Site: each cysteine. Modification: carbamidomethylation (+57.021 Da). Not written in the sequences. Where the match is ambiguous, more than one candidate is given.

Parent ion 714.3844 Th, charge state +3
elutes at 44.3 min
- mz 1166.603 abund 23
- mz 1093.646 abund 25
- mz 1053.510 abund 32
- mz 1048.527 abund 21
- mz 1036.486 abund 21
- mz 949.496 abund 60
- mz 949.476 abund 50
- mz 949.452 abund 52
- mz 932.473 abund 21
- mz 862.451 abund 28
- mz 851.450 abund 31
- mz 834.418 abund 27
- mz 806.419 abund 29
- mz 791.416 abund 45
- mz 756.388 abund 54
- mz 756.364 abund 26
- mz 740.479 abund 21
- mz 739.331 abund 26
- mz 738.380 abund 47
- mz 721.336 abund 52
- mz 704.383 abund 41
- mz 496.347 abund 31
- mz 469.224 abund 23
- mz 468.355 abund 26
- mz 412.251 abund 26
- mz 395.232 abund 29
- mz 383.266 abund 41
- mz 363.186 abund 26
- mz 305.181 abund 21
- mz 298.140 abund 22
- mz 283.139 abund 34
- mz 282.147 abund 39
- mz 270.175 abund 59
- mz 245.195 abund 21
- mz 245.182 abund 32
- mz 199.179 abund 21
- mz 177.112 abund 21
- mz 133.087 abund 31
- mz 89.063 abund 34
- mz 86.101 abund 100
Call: GVLLLIDSPGGAVSASVELSEK 90%
Molecular formula: C94H161N23O33
Theoretical neutral mass: 2140.1627 Da
Measured neutral mass: 2140.131 Da
Order not shown by the fragments: G1-L4, I6-A12, V17-L19, S20-K22
Labelled peaks:
363.186,y3
704.383,y6
791.416,y7
862.451,y8
949.476,y9
383.266,b4
496.347,b5
1093.646,b12
932.473,y9-NH3
468.355,a5
283.139,PGGA internal

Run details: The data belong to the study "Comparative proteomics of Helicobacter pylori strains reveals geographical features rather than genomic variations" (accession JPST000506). Conditions of this sample: organism: Helicobacter pylori. Proteins were subjected to digestion with trypsin.